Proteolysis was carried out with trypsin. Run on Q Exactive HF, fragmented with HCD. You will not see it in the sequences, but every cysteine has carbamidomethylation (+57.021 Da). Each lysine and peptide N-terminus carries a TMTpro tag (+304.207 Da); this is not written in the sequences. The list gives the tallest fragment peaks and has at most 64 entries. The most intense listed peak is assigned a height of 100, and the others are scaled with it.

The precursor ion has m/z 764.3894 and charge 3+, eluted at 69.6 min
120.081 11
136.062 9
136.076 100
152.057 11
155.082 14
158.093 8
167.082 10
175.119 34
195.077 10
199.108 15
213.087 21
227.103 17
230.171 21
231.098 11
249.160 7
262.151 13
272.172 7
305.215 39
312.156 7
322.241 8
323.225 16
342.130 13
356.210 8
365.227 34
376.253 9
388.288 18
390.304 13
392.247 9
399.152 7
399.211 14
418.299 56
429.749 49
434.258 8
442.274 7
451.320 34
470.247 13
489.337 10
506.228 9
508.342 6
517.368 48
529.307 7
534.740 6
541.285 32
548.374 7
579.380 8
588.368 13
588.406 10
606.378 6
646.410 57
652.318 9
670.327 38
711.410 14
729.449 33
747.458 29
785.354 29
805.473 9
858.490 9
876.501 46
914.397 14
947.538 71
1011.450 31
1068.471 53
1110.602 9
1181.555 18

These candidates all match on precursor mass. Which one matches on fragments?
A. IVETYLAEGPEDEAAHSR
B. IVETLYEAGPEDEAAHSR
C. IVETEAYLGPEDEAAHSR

Pick C, IVETEAYLGPEDEAAHSR.

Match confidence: near certain
Explained peaks:
imm. Y	136.076
internal GP	155.082
y1-NH3	158.093
y1	175.119
internal PE-CO	199.108
internal ET-H2O	213.087
internal PE	227.103
internal ET	231.098
y2	262.151
whole tag	305.215
internal PED	342.130
a1	390.304
internal GPED	399.152
y3	399.211
b1	418.299
y4	470.247
y9++	506.228
b2	517.368
y10++	534.740
y5	541.285
b3	646.410
y6-H2O	652.318
y6	670.327
b4-H2O	729.449
b4	747.458
y7	785.354
b5-H2O	858.490
b5	876.501
y8	914.397
b6	947.538
y9	1011.450
y10	1068.471
b7	1110.602
y11	1181.555